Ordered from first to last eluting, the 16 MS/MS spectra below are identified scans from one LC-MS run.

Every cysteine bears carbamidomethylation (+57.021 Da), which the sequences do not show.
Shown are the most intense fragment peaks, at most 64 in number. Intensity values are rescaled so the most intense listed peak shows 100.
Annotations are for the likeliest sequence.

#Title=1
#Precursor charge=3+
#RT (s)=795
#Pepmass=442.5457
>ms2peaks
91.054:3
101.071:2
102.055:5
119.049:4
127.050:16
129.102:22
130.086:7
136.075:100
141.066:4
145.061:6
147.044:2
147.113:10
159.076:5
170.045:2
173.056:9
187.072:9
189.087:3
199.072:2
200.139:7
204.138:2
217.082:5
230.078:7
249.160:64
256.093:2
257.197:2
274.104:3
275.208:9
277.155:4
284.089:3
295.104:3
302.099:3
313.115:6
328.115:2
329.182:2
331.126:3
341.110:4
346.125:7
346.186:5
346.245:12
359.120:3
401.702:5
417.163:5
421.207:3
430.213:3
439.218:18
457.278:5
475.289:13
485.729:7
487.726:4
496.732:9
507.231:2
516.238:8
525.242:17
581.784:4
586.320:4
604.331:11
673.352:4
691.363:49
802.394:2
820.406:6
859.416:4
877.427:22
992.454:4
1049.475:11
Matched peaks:
147.113: y1
275.208: y2
346.245: y3
475.289: y4
604.331: y5
691.363: y6
346.186: y6^2+
820.406: y7
877.427: y8
439.218: y8^2+
992.454: y9
496.732: y9^2+
1049.475: y10
525.242: y10^2+
581.784: y11^2+
277.155: b2
129.102: y1-H2O
130.086: y1-NH3
257.197: y2-H2O
457.278: y4-H2O
586.320: y5-H2O
673.352: y6-H2O
802.394: y7-H2O
401.702: y7-H2O^2+
859.416: y8-H2O
430.213: y8-H2O^2+
487.726: y9-H2O^2+
516.238: y10-H2O^2+
249.160: a2
145.061: int(GD-CO)
159.076: int(GE-CO)
173.056: int(GD)
187.072: int(GE)
189.087: int(ES-CO)
199.072: int(ES-H2O)
200.139: int(AK)
217.082: int(ES)
230.078: int(GDG)
256.093: int(GES-H2O)
274.104: int(GES)
284.089: int(DGE-H2O)
302.099: int(DGE)
328.115: int(ESE-H2O)
329.182: int(EAK)
346.125: int(ESE)
359.120: int(GDGE)
417.163: int(SEEA)
102.055: imm(E)
136.075: imm(Y)
Hits:
1. YIGDGESEEAKK (99%)
Calculated mass: 1324.6147 Da
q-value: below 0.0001
Neutral mass: 1324.615 Da

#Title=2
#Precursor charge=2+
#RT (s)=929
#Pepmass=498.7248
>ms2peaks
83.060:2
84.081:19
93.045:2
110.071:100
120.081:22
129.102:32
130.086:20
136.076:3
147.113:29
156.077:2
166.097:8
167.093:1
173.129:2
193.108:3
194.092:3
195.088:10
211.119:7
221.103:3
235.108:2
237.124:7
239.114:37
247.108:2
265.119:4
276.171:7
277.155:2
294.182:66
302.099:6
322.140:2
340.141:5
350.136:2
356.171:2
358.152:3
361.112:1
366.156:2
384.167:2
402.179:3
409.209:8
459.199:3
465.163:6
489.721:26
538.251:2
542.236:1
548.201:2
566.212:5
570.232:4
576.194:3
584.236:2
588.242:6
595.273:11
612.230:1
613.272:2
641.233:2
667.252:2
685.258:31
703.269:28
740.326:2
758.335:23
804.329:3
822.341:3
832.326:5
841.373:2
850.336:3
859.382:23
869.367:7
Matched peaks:
147.113: y1
294.182: y2
409.209: y3
538.251: y4
595.273: y5
758.335: y6
859.382: y7
239.114: b2
402.179: b3
459.199: b4
588.242: b5
703.269: b6
850.336: b7
129.102: y1-H2O
130.086: y1-NH3
276.171: y2-H2O
277.155: y2-NH3
740.326: y6-H2O
841.373: y7-H2O
221.103: b2-H2O
384.167: b3-H2O
570.232: b5-H2O
685.258: b6-H2O
832.326: b7-H2O
211.119: a2
822.341: a7
489.721: parent-H2O^2+
237.124: int(TY-CO)
247.108: int(TY-H2O)
265.119: int(TY)
302.099: int(GED)
322.140: int(TYG)
350.136: int(YGE)
465.163: int(YGED)
84.081: imm(K-NH3)
110.071: imm(H)
120.081: imm(F)
136.076: imm(Y)
Hits:
1. HTYGEDFK (99%)
Calculated mass: 995.4349 Da
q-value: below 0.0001
Protein: Outer envelope pore protein 37, chloroplastic (OEP37, Q4LDF9)
Protein positions: 262-269
Neutral mass: 995.435 Da

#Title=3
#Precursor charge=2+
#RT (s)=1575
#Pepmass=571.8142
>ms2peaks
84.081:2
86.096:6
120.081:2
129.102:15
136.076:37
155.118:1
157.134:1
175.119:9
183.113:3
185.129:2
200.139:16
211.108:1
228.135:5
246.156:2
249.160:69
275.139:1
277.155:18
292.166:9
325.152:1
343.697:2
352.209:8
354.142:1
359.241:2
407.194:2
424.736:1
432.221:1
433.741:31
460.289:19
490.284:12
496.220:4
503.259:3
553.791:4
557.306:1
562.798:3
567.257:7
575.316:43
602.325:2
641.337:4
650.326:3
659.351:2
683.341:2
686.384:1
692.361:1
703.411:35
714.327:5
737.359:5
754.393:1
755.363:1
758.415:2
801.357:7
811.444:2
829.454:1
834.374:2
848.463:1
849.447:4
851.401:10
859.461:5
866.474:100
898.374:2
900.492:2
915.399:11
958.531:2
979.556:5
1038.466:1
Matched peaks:
175.119: y1
246.156: y2
359.241: y3
460.289: y4
575.316: y5
703.411: y6
352.209: y6^2+
866.474: y7
433.741: y7^2+
979.556: y8
490.284: y8^2+
277.155: b2
683.341: b5
557.306: y5-H2O
686.384: y6-NH3
343.697: y6-NH3^2+
848.463: y7-H2O
849.447: y7-NH3
424.736: y7-H2O^2+
249.160: a2
157.134: int(LA-CO)
185.129: int(LA)
292.166: int(YK)
407.194: int(YKD)
84.081: imm(K-NH3)
86.096: imm(L/I)
136.076: imm(Y)
Hits:
1. YIYKDTLAR (99%)
Calculated mass: 1141.6132 Da
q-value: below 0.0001
Protein: Protein hhl1 (KIW84_052824, A0A9D4WT78)
Protein positions: 121-129
Neutral mass: 1141.614 Da

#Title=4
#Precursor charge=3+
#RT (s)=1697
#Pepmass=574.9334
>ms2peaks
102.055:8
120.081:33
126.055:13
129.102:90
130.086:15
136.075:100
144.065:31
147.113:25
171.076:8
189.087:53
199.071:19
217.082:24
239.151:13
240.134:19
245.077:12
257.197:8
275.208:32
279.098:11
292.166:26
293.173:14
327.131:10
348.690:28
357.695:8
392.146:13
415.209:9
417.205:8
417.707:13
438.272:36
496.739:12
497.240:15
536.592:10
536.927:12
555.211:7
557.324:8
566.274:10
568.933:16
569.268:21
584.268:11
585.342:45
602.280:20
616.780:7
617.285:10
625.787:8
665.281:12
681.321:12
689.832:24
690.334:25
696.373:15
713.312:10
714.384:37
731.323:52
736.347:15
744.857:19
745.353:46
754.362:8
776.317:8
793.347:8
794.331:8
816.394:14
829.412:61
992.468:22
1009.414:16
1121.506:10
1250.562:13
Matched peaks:
147.113: y1
275.208: y2
438.272: y3
585.342: y4
293.173: y4^2+
714.384: y5
357.695: y5^2+
829.412: y6
415.209: y6^2+
992.468: y7
496.739: y7^2+
1250.562: y9
625.787: y9^2+
689.832: y10^2+
536.592: y12^3+
217.082: b2
602.280: b5
731.323: b6
1009.414: b8
129.102: y1-H2O
130.086: y1-NH3
257.197: y2-H2O
696.373: y5-H2O
348.690: y5-H2O^2+
616.780: y9-H2O^2+
681.321: y10-NH3^2+
744.857: y11-H2O^2+
745.353: y11-NH3^2+
199.071: b2-H2O
327.131: b3-H2O
584.268: b5-H2O
713.312: b6-H2O
189.087: a2
568.933: parent-H2O^3+
245.077: int(DE)
279.098: int(YD)
292.166: int(YK)
392.146: int(DEF)
555.211: int(YDEF)
102.055: imm(E)
120.081: imm(F)
136.075: imm(Y)
497.240: y7^2+ 13C
536.927: y12^3+ 13C
569.268: parent-H2O^3+ 13C
617.285: y9-H2O^2+ 13C
690.334: y10^2+ 13C
Hits:
1. DTQKEEYDEFYKK (99%)
Calculated mass: 1721.7784 Da
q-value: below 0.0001
Protein: Histidine kinase/HSP90-like ATPase domain-containing protein (KIW84_022757, A0A9D4YFN9)
Protein positions: 353-365
Neutral mass: 1721.778 Da

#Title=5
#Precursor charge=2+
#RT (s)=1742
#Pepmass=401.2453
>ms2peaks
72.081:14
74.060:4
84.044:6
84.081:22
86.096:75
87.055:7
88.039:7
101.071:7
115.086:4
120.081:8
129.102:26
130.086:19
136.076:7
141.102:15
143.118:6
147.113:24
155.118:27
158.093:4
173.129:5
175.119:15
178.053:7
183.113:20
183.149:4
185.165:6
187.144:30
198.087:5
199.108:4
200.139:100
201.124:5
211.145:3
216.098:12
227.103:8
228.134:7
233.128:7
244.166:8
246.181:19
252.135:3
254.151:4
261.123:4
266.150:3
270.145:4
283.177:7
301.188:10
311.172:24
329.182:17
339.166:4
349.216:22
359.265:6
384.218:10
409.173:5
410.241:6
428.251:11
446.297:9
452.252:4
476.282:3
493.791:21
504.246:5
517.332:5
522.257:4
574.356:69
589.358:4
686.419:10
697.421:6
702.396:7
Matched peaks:
147.113: y1
246.181: y2
359.265: y3
446.297: y4
517.332: y5
574.356: y6
228.134: b2
129.102: y1-H2O
130.086: y1-NH3
339.166: b4-NH3
87.055: a1
200.139: a2
173.129: int(SL-CO)
183.113: int(SL-H2O)
198.087: int(GAS-H2O)
201.124: int(SL)
216.098: int(GAS)
329.182: int(IGAS)
72.081: imm(V)
84.081: imm(K-NH3)
86.096: imm(L/I)
Hits:
1. NIGASLVK (99%)
Calculated mass: 800.4756 Da
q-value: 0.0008
Neutral mass: 800.476 Da

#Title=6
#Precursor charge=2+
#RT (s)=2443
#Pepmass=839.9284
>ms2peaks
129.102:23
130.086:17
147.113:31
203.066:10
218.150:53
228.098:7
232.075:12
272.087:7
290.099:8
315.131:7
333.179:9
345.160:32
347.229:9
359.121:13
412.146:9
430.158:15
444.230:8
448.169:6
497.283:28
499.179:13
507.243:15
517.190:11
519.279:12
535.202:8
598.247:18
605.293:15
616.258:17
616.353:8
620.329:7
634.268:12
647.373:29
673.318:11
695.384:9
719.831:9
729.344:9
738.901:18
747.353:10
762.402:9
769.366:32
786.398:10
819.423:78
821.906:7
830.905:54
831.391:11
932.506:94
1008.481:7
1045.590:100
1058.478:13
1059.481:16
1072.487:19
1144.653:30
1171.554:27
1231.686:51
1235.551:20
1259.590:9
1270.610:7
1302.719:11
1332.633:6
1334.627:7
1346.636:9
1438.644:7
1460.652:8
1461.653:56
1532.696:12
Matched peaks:
147.113: y1
347.229: y3
519.279: y5
647.373: y6
762.402: y7
819.423: y8
932.506: y9
1045.590: y10
1144.653: y11
1231.686: y12
616.353: y12^2+
1302.719: y13
695.384: y14^2+
738.901: y15^2+
203.066: b2
290.099: b3
448.169: b5
535.202: b6
634.268: b7
747.353: b8
1332.633: b14
129.102: y1-H2O
130.086: y1-NH3
272.087: b3-H2O
359.121: b4-H2O
430.158: b5-H2O
517.190: b6-H2O
616.258: b7-H2O
729.344: b8-H2O
Hits:
1. SDSSASVIIGDKGDSIK (99%)
Calculated mass: 1677.8421 Da
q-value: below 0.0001
Protein: Voltage-dependent anion-selective channel protein 2 (KIW84_025012, A0A9D4YH14)
Protein positions: 199-215
Neutral mass: 1677.842 Da

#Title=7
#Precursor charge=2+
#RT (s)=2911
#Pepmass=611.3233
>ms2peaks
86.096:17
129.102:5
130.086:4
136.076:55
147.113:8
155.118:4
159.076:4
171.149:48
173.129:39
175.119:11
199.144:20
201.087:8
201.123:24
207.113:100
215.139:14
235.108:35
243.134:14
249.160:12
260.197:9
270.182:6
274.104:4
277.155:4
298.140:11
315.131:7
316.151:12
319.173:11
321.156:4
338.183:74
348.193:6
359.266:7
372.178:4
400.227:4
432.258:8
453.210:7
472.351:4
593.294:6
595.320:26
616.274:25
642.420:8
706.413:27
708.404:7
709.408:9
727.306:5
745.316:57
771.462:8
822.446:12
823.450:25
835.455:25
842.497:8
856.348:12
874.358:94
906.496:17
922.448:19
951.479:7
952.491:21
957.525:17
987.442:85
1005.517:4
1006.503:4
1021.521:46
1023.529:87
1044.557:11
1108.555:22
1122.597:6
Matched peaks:
147.113: y1
260.197: y2
359.266: y3
472.351: y4
706.413: y6
835.455: y7
906.496: y8
1021.521: y9
1108.555: y10
201.123: b2
316.151: b3
129.102: y1-H2O
130.086: y1-NH3
642.420: y6-CH4SO
771.462: y7-CH4SO
842.497: y8-CH4SO
957.525: y9-CH4SO
1044.557: y10-CH4SO
298.140: b3-H2O
173.129: a2
274.104: int(SDA)
86.096: imm(L/I)
Hits:
1. LSDAESM[+15.9949]IVLK (99%)
Calculated mass: 1220.6322 Da
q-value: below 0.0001
Protein: NADH dehydrogenase [ubiquinone] iron-sulfur protein 1, mitochondrial (KIW84_053522, A0A9D4WSZ6)
Protein positions: 389-399
Neutral mass: 1220.632 Da
Probably mixed in: AYLEEYDYR [z=2] - y1 175.119, b2 235.108, y2 338.183, b3 348.193, y3 453.210, y4 616.274, y5 745.316, y6 874.358, y7 987.442

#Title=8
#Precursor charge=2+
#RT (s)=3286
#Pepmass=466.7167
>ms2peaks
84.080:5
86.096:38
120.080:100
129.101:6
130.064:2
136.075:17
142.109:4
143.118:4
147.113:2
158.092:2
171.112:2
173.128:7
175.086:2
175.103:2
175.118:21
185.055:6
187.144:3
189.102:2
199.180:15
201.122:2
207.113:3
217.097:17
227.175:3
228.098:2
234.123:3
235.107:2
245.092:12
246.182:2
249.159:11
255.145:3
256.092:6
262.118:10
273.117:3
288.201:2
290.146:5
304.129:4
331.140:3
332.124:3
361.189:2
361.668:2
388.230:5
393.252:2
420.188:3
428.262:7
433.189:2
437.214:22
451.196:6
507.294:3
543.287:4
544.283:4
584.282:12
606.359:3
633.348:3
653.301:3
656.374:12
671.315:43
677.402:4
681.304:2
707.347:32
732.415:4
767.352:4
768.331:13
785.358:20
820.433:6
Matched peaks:
175.118: y1
290.146: y2
437.214: y3
584.282: y4
671.315: y5
785.358: y6
262.118: b2
158.092: y1-NH3
273.117: y2-NH3
420.188: y3-NH3
653.301: y5-H2O
767.352: y6-H2O
768.331: y6-NH3
245.092: b2-NH3
331.140: b3-H2O
332.124: b3-NH3
234.123: a2
207.113: int(SF-CO)
217.097: int(SF-H2O)
235.107: int(SF)
120.080: imm(F)
Hits:
1. FNSFFDR (99%)
Calculated mass: 931.4188 Da
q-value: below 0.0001
Protein: NAD(P)H-quinone oxidoreductase subunit 5, chloroplastic (ndhF, A0A0F6NGE6)
Protein positions: 689-695
Neutral mass: 931.419 Da

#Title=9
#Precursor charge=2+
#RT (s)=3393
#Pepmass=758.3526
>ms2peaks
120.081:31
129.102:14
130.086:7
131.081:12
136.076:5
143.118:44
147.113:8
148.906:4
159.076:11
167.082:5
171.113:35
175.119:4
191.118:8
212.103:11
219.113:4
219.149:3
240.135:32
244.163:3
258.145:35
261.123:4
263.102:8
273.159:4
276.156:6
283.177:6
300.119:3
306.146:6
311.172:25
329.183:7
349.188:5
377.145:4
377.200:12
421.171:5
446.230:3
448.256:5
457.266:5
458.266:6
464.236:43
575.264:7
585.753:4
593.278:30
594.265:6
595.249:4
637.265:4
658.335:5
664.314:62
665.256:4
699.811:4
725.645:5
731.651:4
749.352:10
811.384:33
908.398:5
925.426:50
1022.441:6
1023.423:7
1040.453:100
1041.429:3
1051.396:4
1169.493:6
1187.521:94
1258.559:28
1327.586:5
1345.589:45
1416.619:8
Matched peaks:
147.113: y1
276.156: y2
377.200: y3
464.236: y4
593.278: y5
664.314: y6
811.384: y7
925.426: y8
1040.453: y9
1187.521: y10
594.265: y10^2+
1258.559: y11
1345.589: y12
1416.619: y13
171.113: b2
258.145: b3
329.183: b4
129.102: y1-H2O
130.086: y1-NH3
575.264: y5-H2O
908.398: y8-NH3
1022.441: y9-H2O
1023.423: y9-NH3
585.753: y10-NH3^2+
1327.586: y12-H2O
699.811: y13-H2O^2+
240.135: b3-H2O
311.172: b4-H2O
143.118: a2
749.352: parent-H2O^2+
131.081: int(AS-CO)
159.076: int(AS)
191.118: int(AF-CO)
219.113: int(AF)
263.102: int(FD)
306.146: int(SAF)
377.145: int(FDN)
421.171: int(SAFD)
120.081: imm(F)
Hits:
1. VASAFDNFAESTEK (99%)
Calculated mass: 1514.6889 Da
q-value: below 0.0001
Protein: ARP2/3 actin-organizing complex subunit Arc5 (KIW84_072475, A0A9D4VLC6)
Protein positions: 537-550
Neutral mass: 1514.691 Da

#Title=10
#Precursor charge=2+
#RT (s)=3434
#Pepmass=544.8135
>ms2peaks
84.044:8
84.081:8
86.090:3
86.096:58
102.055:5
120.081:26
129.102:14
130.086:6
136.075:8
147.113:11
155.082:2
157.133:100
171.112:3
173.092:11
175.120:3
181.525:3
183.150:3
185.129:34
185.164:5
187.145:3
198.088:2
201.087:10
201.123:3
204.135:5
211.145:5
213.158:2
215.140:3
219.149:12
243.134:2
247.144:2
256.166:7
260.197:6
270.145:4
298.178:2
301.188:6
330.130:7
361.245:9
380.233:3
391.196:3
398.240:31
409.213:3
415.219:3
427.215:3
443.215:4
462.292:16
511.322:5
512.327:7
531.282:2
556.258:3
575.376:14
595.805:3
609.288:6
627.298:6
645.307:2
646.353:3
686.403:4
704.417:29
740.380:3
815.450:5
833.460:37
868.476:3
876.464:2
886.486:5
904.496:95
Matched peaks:
147.113: y1
260.197: y2
361.245: y3
462.292: y4
575.376: y5
704.417: y6
833.460: y7
904.496: y8
185.129: b2
256.166: b3
129.102: y1-H2O
130.086: y1-NH3
686.403: y6-H2O
815.450: y7-H2O
886.486: y8-H2O
157.133: a2
173.092: int(AE-CO)
187.145: int(IT-CO)
201.087: int(AE)
215.140: int(IT)
243.134: int(EI)
330.130: int(AEE)
443.215: int(LAEE)
84.044: imm(E-H2O)
84.081: imm(K-NH3)
86.096: imm(L/I)
102.055: imm(E)
Hits:
1. ALAEEITTLK (99%)
Calculated mass: 1087.6125 Da
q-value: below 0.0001
Protein: Endoplasmic reticulum transmembrane protein (KIW84_075447, A0A9D4VVB5)
Protein positions: 144-153
Neutral mass: 1087.612 Da

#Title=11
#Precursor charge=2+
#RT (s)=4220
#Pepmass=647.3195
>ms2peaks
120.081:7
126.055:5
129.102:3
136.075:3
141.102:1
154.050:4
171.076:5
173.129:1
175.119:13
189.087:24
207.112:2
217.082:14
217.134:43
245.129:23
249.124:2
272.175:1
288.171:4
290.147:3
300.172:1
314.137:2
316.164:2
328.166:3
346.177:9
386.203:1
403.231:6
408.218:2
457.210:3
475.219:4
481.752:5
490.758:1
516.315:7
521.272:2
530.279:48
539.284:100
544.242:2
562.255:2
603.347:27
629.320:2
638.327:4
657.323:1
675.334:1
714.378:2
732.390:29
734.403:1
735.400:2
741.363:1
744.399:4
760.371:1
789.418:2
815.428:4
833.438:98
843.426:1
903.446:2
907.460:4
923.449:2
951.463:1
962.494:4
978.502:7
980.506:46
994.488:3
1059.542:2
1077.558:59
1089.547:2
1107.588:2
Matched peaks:
175.119: y1
290.147: y2
403.231: y3
516.315: y4
603.347: y5
732.390: y6
833.438: y7
980.506: y8
490.758: y8^2+
1077.558: y9
539.284: y9^2+
217.082: b2
314.137: b3
562.255: b5
386.203: y3-NH3
714.378: y6-H2O
815.428: y7-H2O
408.218: y7-H2O^2+
962.494: y8-H2O
481.752: y8-H2O^2+
1059.542: y9-H2O
530.279: y9-H2O^2+
544.242: b5-H2O
189.087: a2
217.134: int(PF-CO)
245.129: int(PF)
249.124: int(FT)
328.166: int(PFT-H2O)
346.177: int(PFT)
475.219: int(EPFT)
675.334: int(PFTESL)
120.081: imm(F)
Hits:
1. SEPFTESLLDR (99%)
Calculated mass: 1292.6248 Da
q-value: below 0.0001
Protein: Protein LOW PSII ACCUMULATION 1, chloroplastic (KIW84_061779, A0A9D4W6R8)
Protein positions: 201-211
Neutral mass: 1292.624 Da

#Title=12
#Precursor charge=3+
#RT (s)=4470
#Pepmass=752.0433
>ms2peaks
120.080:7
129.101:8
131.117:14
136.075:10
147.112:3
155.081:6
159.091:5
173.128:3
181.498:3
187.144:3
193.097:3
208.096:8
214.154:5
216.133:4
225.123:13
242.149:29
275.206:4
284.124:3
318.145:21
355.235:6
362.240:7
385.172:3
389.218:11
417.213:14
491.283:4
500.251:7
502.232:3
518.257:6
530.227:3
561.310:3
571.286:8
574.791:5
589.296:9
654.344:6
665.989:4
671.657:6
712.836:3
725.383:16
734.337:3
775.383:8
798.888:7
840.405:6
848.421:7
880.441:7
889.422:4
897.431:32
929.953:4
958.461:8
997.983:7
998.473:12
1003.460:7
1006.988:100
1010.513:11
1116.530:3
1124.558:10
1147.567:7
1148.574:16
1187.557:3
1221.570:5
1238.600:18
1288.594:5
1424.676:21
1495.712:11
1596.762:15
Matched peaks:
147.112: y1
275.206: y2
362.240: y3
491.283: y4
654.344: y5
725.383: y6
840.405: y7
897.431: y8
1010.513: y9
1124.558: y10
1238.600: y11
1424.676: y12
712.836: y12^2+
1495.712: y13
1596.762: y14
798.888: y14^2+
848.421: y15^2+
929.953: y16^2+
958.461: y17^2+
1006.988: y18^2+
671.657: y18^3+
242.149: b2
129.101: y1-H2O
1221.570: y11-NH3
997.983: y18-H2O^2+
998.473: y18-NH3^2+
225.123: b2-NH3
214.154: a2
155.081: int(PG)
216.133: int(SK)
318.145: int(PGY)
417.213: int(PGYV)
518.257: int(PGYVT)
589.296: int(PGYVTA)
136.075: imm(Y)
159.091: imm(W)
Hits:
1. IQPGYVTAWNNLGDAYESKK (99%)
Calculated mass: 2253.1066 Da
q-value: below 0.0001
Protein: Tetratricopeptide repeat domain-containing protein pyg7 (KIW84_065046, A0A9D5A6Y0)
Protein positions: 256-275
Neutral mass: 2253.108 Da

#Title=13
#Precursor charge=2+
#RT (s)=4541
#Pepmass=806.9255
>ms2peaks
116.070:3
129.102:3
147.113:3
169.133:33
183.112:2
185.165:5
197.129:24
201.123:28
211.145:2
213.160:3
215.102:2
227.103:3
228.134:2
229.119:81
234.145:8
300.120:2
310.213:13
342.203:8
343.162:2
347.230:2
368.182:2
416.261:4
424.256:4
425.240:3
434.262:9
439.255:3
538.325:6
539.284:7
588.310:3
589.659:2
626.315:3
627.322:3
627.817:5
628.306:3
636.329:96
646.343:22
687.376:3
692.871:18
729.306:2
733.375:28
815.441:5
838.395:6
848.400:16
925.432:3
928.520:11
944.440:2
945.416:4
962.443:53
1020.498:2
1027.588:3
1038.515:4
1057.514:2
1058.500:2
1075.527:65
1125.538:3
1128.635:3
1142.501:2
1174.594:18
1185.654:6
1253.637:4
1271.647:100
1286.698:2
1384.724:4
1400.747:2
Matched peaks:
147.113: y1
234.145: y2
347.230: y3
434.262: y4
646.343: y6
733.375: y7
848.400: y8
962.443: y9
1075.527: y10
1174.594: y11
1271.647: y12
636.329: y12^2+
1384.724: y13
692.871: y13^2+
229.119: b2
342.203: b3
439.255: b4
538.325: b5
129.102: y1-H2O
944.440: y9-H2O
945.416: y9-NH3
1057.514: y10-H2O
1058.500: y10-NH3
1253.637: y12-H2O
627.322: y12-H2O^2+
627.817: y12-NH3^2+
201.123: a2
169.133: int(PV-CO)
185.165: int(VI-CO)
197.129: int(PV)
211.145: int(IP)
213.160: int(VI)
228.134: int(IN)
300.120: int(DSP)
310.213: int(IPV)
343.162: int(IND)
424.256: int(PVIN)
539.284: int(PVIND)
626.315: int(PVINDS)
Hits:
1. VEIPVINDSPDSLSK (99%)
Calculated mass: 1611.8356 Da
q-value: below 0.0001
Protein: DUF1995 domain-containing protein (KIW84_057013, A0A9D4X4Q5)
Protein positions: 118-132
Neutral mass: 1611.836 Da

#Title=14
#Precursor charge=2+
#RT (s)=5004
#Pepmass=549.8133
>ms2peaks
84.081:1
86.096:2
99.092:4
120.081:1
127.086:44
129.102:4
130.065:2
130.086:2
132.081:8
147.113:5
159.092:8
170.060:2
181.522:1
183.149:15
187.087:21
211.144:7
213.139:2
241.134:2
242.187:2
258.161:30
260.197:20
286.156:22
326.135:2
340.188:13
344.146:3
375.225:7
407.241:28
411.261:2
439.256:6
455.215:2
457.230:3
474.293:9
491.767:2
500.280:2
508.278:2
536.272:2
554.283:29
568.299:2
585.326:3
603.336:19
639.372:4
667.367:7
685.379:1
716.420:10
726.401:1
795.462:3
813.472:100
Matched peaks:
147.113: y1
260.197: y2
375.225: y3
474.293: y4
603.336: y5
716.420: y6
813.472: y7
407.241: y7^2+
500.280: y8^2+
286.156: b2
129.102: y1-H2O
130.086: y1-NH3
242.187: y2-H2O
585.326: y5-H2O
795.462: y7-H2O
491.767: y8-NH3^2+
258.161: a2
183.149: int(PI-CO)
211.144: int(PI)
326.135: int(EVD-H2O)
340.188: int(PIE)
344.146: int(EVD)
439.256: int(PIEV)
457.230: int(IEVD)
554.283: int(PIEVD)
667.367: int(PIEVDL)
84.081: imm(K-NH3)
86.096: imm(L/I)
159.092: imm(W)
Hits:
1. VWPIEVDLK (99%)
Calculated mass: 1097.6121 Da
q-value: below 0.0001
Protein: Uncharacterized protein (KIW84_031567, A0A9D5AVE4)
Protein positions: 86-94
Neutral mass: 1097.612 Da

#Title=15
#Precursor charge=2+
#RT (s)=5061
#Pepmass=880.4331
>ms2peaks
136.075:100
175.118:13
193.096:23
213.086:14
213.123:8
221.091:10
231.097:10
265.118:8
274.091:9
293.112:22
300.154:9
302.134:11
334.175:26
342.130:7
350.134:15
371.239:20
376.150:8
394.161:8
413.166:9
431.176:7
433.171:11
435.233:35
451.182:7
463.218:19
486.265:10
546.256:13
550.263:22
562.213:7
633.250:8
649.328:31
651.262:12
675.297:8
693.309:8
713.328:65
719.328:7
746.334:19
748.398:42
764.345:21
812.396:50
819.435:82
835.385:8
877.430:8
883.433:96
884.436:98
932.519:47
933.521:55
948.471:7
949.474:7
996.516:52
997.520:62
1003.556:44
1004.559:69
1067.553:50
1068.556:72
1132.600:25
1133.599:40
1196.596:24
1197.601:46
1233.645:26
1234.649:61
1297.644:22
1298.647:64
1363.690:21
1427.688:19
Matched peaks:
175.118: y1
550.263: y4
713.328: y5
812.396: y6
883.433: y7
996.516: y8
1067.553: y9
1196.596: y10
1297.644: y11
649.328: y11^2+
334.175: b3
463.218: b4
693.309: b6
764.345: b7
877.430: b8
948.471: b9
371.239: y3-CH4SO
486.265: y4-CH4SO
748.398: y6-CH4SO
819.435: y7-CH4SO
932.519: y8-CH4SO
1003.556: y9-CH4SO
1132.600: y10-CH4SO
1233.645: y11-CH4SO
546.256: b5-H2O
675.297: b6-H2O
746.334: b7-H2O
302.134: int(TEA)
350.134: int(GYE)
376.150: int(DLM[+15.9949])
394.161: int(YET)
431.176: int(ETEA)
451.182: int(GYET)
136.075: imm(Y)
884.436: y7 13C
933.521: y8-CH4SO 13C
949.474: b9 13C
997.520: y8 13C
Hits:
1. LGYETEALAVYDLM[+15.9949]R (99%)
Calculated mass: 1758.8498 Da
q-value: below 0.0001
Protein: ATP-dependent Clp protease proteolytic subunit (KIW84_042322, A0A9D4XE19)
Protein positions: 160-174
Neutral mass: 1758.852 Da

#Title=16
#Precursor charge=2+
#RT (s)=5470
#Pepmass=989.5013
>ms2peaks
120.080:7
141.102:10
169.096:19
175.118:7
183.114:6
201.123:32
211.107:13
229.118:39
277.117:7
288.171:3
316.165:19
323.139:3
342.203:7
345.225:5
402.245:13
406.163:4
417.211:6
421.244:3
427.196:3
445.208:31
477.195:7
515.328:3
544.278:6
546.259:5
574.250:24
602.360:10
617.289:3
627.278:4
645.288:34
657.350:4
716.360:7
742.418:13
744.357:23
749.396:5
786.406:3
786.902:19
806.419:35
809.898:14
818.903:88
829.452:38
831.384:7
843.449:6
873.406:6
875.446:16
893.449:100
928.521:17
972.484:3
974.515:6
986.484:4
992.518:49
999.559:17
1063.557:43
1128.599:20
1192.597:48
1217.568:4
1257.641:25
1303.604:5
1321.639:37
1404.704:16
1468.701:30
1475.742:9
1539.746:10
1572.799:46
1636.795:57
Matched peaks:
175.118: y1
345.225: y3
402.245: y4
515.328: y5
602.360: y6
749.396: y7
806.419: y8
893.449: y9
992.518: y10
1063.557: y11
1192.597: y12
1321.639: y13
1468.701: y14
1539.746: y15
1636.795: y16
818.903: y16^2+
875.446: y17^2+
229.118: b2
342.203: b3
786.406: b7
986.484: b9
742.418: y8-CH4SO
829.452: y9-CH4SO
928.521: y10-CH4SO
974.515: y10-H2O
999.559: y11-CH4SO
1128.599: y12-CH4SO
1257.641: y13-CH4SO
1404.704: y14-CH4SO
1475.742: y15-CH4SO
1572.799: y16-CH4SO
786.902: y16-CH4SO^2+
809.898: y16-H2O^2+
843.449: y17-CH4SO^2+
211.107: b2-H2O
421.244: b4-H2O
201.123: a2
141.102: int(PA-CO)
169.096: int(PA)
277.117: int(FE)
316.165: int(PAF)
406.163: int(FEE)
445.208: int(PAFE)
477.195: int(AFEE)
574.250: int(PAFEE)
645.288: int(PAFEEA)
120.080: imm(F)
Hits:
1. EVIPAFEEAVSGM[+15.9949]SLGGIR (99%)
Calculated mass: 1976.9877 Da
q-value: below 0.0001
Protein: peptidylprolyl isomerase (KIW84_036278, A0A9D4Y465)
Protein positions: 157-175
Neutral mass: 1976.988 Da

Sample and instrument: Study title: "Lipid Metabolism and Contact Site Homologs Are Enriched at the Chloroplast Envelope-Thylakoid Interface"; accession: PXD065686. Sample source (organism): Lathyrus oleraceus. The study asks how lipids move from the chloroplast envelope to the thylakoid membrane, testing for direct membrane contacts. Pea chloroplast membranes were split into inner envelope and thylakoid fractions and then separated on continuous sucrose gradients. Serial gradient fractions were profiled by proteomics to find proteins enriched in an intermediate-density membrane population. Pea chloroplasts were lysed, and membranes were separated on discontinuous then continuous sucrose gradients. Fractions were TCA-precipitated, gel-loaded and digested in-gel with trypsin. Peptides were run by nano-LC-MS/MS on a CSH C18 column with an Orbitrap Eclipse and searched with Mascot. Sample details: material: chloroplast membrane fraction; extract: sucrose gradient membrane fraction, in-gel tryptic digest. Protease: trypsin. Instrument: Orbitrap Eclipse.